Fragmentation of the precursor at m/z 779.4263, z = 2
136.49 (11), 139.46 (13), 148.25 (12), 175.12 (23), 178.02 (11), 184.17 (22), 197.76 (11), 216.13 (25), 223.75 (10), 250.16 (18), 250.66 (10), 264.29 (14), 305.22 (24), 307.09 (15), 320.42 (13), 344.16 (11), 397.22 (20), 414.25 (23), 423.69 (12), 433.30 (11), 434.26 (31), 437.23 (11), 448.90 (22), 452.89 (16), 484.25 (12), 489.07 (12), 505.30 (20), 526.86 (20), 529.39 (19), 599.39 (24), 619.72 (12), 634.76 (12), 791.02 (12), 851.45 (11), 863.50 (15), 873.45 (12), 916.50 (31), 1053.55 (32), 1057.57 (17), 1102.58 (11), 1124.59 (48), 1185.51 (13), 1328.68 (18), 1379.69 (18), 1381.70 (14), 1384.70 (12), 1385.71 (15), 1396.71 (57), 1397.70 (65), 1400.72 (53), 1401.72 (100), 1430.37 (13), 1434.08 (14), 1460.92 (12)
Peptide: [TMTpro]-EAHGSSLASPAAR
ID confidence: very high, 99%
Modified residues: a TMTpro tag on the N-terminus; Formula: C59[13C]7H109N19[15N]2O22; Calculated mass: 1556.8232 Da; Share of listed intensity explained: 27%; From protein: Ras GTPase-activating protein 4 (Rasa4, Q6PFQ7); Precursor neutral mass: 1556.838 Da
Assignments: y1 = 175.12, y4 = 414.25, y10 = 916.50, y11 = 1053.55, y12 = 1124.59, b1 = 434.26, b2 = 505.30, b6 = 873.45, b6++ = 437.23, b8 = 1057.57, y4-NH3 = 397.22, y5-NH3 = 484.25, intact tag = 305.22

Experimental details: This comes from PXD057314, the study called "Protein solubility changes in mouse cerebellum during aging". Material from Mus musculus was analysed. Cleaved with trypsin. The instrument in this experiment was Orbitrap Exploris 480; ions were fragmented by HCD.